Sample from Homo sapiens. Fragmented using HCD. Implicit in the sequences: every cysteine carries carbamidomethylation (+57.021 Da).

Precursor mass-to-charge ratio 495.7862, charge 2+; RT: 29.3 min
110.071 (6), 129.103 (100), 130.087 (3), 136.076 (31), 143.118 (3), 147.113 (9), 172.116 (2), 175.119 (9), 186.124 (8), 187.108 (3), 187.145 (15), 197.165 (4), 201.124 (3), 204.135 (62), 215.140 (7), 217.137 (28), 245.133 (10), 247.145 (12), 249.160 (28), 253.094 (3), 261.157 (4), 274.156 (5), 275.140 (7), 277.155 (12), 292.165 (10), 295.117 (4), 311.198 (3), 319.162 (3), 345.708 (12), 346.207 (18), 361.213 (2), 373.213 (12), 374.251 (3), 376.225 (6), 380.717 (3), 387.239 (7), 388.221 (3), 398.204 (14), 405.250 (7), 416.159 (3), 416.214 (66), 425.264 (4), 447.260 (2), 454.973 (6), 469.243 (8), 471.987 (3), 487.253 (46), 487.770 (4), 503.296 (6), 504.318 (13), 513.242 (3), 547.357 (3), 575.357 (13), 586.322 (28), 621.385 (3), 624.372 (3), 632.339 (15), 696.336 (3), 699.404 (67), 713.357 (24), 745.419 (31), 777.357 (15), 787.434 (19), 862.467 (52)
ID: KYLVAPDGK
ID confidence: 99%
PTMs: none
Elemental formula: C46H75N11O13
Theoretical neutral mass: 989.5546 Da
Precursor error: +3.3 ppm
Share of listed intensity explained: 69%
Bonds covered: 8 of 8
Source protein: Glutathione peroxidase 7 (GPX7, Q96SL4)
Residues: 146-154
Species: Homo sapiens
Interpreted peaks:
129.103  y(1)-18
130.087  y(1)-17
136.076  Y immonium
147.113  y(1)
186.124  y(2)-18
187.108  y(2)-17
204.135  y(2)
249.160  YL-28 internal
274.156  b(2)-18
275.140  b(2)-17
277.155  YL internal
292.165  b(2)
319.162  y(3)
376.225  YLV internal
387.239  b(3)-18
388.221  b(3)-17
398.204  y(4)-18
405.250  b(3)
416.214  y(4)
447.260  YLVA internal
469.243  y(5)-18
487.253  y(5)
504.318  b(4)
547.357  a(5)
575.357  b(5)
586.322  y(6)
699.404  y(7)
787.434  b(7)
862.467  y(8)